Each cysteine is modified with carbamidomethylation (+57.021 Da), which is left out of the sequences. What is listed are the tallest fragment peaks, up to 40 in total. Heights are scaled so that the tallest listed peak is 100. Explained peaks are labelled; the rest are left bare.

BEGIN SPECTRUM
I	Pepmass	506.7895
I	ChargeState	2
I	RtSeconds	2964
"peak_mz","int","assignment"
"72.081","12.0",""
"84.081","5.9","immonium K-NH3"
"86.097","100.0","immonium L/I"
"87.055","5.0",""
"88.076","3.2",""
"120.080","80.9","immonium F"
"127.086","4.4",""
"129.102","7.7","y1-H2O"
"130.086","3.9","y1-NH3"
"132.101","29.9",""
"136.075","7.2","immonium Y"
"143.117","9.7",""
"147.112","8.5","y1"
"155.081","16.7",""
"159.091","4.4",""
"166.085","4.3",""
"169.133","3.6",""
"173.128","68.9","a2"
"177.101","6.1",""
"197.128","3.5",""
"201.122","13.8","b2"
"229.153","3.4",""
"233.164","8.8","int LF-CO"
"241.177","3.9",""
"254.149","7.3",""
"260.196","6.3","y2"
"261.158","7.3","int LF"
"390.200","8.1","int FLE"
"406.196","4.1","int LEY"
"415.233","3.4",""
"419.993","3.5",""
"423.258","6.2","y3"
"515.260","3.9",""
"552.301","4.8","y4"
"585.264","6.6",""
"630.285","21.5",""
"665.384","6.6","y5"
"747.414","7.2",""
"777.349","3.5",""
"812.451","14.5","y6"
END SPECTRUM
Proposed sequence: SLFLEYLK
Posterior probability: 99%
Next best: none
Modifications: none
Elemental formula: C50H77N9O13
Monoisotopic mass: 1011.5641 Da
Error: +0.4 ppm
Observed mass: 1011.564 Da
Cleavage: one end was not made by the enzyme

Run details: Proteolytic enzyme: trypsin. Precursor fragmentation: HCD.